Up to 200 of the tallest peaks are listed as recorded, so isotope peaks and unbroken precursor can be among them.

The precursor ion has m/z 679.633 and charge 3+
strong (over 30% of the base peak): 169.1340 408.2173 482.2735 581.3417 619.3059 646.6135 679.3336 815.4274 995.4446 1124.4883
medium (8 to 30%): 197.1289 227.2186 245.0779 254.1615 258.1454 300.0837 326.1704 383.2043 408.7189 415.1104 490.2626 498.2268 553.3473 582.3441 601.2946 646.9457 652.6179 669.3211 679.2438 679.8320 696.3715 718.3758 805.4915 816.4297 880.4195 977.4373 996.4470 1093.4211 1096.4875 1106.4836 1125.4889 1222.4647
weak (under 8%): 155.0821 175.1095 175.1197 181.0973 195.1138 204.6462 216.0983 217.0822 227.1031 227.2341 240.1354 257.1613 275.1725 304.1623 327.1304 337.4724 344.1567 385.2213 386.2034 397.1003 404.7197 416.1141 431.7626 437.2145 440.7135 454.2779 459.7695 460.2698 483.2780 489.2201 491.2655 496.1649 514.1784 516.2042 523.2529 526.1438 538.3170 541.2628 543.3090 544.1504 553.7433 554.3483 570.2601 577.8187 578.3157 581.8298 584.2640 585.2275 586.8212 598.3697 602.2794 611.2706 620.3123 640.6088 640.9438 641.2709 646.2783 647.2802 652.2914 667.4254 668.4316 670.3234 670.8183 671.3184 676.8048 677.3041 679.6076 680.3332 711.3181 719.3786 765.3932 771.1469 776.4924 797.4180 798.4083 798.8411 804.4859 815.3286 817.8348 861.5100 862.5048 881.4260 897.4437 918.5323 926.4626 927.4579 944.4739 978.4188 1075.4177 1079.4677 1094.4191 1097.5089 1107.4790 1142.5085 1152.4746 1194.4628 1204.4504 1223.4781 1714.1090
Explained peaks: 275.17 = y2; 490.26 = y4; 619.31 = y5; 718.38 = y6; 815.43 = y7; 408.22 = y7(2+); 944.47 = y8; 254.16 = b2; 383.20 = b3; 482.27 = b4; 581.34 = b5; 696.37 = b6; 1093.42 = b9; 1222.46 = b10; 817.83 = b14(2+); 257.16 = y2-H2O; 258.15 = y2-NH3; 385.22 = y3-H2O; 386.20 = y3-NH3; 601.29 = y5-H2O; 602.28 = y5-NH3; 797.42 = y7-H2O; 798.41 = y7-NH3; 926.46 = y8-H2O; 765.39 = b7-H3PO4; 880.42 = b8-H3PO4; 440.71 = b8-H3PO4(2+); 995.44 = b9-H3PO4; 1075.42 = b9-H2O; 498.23 = b9-H3PO4(2+); 1124.49 = b10-H3PO4; 1204.45 = b10-H2O; 611.27 = b11-H3PO4(2+); 454.28 = a4; 553.35 = a5; 1194.46 = a10; 169.13 = int. PV-CO; 197.13 = int. PV; 216.10 = int. SQ; 217.08 = int. ES; 227.10 = int. PE; 245.08 = int. DE; 326.17 = int. PEV; 344.16 = int. SQQ; 541.26 = int. PVESQ; 669.32 = int. PVESQQ; 408.72 = y7(2+)+i; 483.28 = b4+i; 491.27 = y4+i; 554.35 = a5+i; 582.34 = b5+i; 620.31 = y5+i; 670.32 = int. PVESQQ+i; 719.38 = y6+i; 816.43 = y7+i; 881.43 = b8-H3PO4+i; 927.46 = y8-H2O+i; 996.45 = b9-H3PO4+i; 1094.42 = b9+i; 1125.49 = b10-H3PO4+i; 1223.48 = b10+i
Likeliest peptide: RPEVVDS(+79.97)DDEPVESQQK (0.99)
Modifications: phosphorylation on S7 | Bond coverage: 12 of 16 | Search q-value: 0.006 | From protein: DNA polymerase delta subunit 3 (pold3, A0A8M1N920) | Protein positions: 302-318 | Neutral mass: 2035.877 Da

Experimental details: The sample analysed here came from Danio rerio. Proteins were digested with trypsin. Note that fragmentation was by HCD.